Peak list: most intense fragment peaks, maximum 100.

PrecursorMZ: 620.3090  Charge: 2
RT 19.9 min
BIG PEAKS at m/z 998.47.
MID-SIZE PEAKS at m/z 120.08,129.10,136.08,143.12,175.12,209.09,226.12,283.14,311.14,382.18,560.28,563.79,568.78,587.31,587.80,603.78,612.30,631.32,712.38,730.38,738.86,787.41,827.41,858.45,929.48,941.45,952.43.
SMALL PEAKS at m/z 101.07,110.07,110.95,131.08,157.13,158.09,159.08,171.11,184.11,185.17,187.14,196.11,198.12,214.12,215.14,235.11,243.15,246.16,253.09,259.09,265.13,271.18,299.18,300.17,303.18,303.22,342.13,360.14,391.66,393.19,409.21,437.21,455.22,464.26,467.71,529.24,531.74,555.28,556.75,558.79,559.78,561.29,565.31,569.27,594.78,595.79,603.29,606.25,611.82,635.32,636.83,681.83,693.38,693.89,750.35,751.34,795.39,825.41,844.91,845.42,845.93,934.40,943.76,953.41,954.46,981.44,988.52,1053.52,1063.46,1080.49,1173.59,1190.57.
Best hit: FYAAGVAGAEGAR (90%)
PTMs: none; Monoisotopic mass: 1238.6044 Da; Error: -0.8 ppm; Explained intensity: 30%; Cleavages seen: 9 of 12; Protein: O-antigen ligase (SAMN02745219_03212, A0A1M6LQ61); Protein positions: 556-568; Neutral mass: 1238.603 Da; Peptide ends: one end was not made by the enzyme
Matched peaks: 120.08 -> imm. F | 136.08 -> imm. Y | 158.09 -> y1-NH3 | 175.12 -> y1 | 246.16 -> y2 | 283.14 -> a2 | 303.18 -> y3 | 311.14 -> b2 | 382.18 -> b3 | 560.28 -> y6 | 631.32 -> y7 | 712.38 -> y8-H2O | 730.38 -> y8 | 787.41 -> y9 | 858.45 -> y10 | 929.48 -> y11

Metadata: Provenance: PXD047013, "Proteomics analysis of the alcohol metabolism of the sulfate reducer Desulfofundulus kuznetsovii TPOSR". Species sampled: Desulfofundulus sp. TPOSR. The study asks which enzymes a newly isolated thermophilic sulfate reducer uses to oxidise methanol, since its methyl transferase operon is incomplete. Cells were grown with sulfate and methanol, ethanol or lactate as electron donor, in medium with or without cobalt and vitamin B12, and whole-cell proteomes were compared by label-free quantification. Digestion of the proteins employed trypsin. Fragmentation by HCD; spectra measured on Orbitrap Exploris 480.